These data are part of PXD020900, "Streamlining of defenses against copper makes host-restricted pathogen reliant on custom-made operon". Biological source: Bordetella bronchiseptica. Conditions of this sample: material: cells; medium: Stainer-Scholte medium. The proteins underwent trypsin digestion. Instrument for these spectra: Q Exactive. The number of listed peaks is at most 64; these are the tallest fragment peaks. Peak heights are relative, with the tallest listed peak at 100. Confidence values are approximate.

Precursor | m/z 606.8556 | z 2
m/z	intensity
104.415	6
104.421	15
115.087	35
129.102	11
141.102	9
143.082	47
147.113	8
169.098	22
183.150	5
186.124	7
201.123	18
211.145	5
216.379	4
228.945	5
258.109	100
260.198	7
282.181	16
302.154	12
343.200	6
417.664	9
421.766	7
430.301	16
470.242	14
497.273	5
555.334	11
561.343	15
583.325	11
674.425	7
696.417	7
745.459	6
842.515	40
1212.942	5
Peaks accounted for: 147.113 [y1] | 260.198 [y2] | 430.301 [y4] | 561.343 [y5] | 674.425 [y6] | 745.459 [y7] | 842.515 [y8] | 421.766 [y8++] | 143.082 [b2] | 258.109 [b3] | 129.102 [y1-H2O] | 115.087 [a2] | 141.102 [int. PA-CO] | 169.098 [int. PA] | 183.150 [int. LP-CO] | 211.145 [int. LP] | 282.181 [int. LPA] | 302.154 [int. IMG] | 470.242 [int. PAIMG] | 583.325 [int. PAIMGL]
Likeliest peptide: AADLPAIMGLLK
ID confidence: 0.99
PTMs: none | Formula: C55H97N13O15S | Error: +1.5 ppm | Share of listed intensity explained: 80% | Cleavages seen: 9 of 11 | Organism: Bordetella bronchiseptica | Observed mass: 1211.697 Da | Residues whose order the peaks leave open: G9-L10